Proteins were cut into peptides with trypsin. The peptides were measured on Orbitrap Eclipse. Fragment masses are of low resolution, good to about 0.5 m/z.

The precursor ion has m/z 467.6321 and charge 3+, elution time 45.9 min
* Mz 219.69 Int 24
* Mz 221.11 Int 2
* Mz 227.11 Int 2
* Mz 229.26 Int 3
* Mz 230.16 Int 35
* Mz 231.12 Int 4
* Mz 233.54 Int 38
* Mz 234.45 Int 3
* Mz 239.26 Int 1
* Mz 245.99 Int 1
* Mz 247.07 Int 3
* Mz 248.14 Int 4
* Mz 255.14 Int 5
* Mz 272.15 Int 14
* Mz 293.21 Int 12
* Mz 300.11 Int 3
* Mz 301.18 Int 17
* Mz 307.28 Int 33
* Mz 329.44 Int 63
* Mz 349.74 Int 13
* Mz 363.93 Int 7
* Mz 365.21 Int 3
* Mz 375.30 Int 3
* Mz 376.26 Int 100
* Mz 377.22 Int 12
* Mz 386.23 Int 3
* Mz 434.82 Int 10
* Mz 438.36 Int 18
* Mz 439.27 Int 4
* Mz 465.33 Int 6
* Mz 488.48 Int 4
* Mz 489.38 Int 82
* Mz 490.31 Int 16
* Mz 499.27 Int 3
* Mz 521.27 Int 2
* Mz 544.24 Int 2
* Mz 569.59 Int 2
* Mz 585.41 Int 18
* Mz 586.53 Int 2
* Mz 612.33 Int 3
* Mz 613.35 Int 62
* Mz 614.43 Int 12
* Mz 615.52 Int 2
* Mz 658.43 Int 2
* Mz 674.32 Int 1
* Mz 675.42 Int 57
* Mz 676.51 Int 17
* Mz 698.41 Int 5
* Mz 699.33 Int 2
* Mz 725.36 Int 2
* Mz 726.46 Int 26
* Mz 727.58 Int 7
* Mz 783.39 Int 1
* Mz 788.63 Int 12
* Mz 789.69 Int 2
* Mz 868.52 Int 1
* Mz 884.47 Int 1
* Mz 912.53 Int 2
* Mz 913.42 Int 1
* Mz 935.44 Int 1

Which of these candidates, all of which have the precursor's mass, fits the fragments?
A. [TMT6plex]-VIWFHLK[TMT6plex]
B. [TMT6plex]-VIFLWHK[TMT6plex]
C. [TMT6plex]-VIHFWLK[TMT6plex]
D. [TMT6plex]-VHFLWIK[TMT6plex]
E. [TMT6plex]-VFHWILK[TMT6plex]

Candidate D: [TMT6plex]-VHFLWIK[TMT6plex]. Matches among the b and y ions: 4 for A, 4 for B, 7 for C, 12 for D and 7 for E.

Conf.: almost certain
Peaks accounted for:
ion	m/z
b2(2+)	233.54
a1	301.18
b3(2+)	307.28
b4(2+)	363.93
y1	376.26
y1+i	377.22
a2	438.36
y2	489.38
y2+i	490.31
a3	585.41
b3	613.35
b3+i	614.43
y3-NH3	658.43
y3	675.42
y3+i	676.51
b4	726.46
b4+i	727.58
y4	788.63
y4+i	789.69
b5	912.53
b5+i	913.42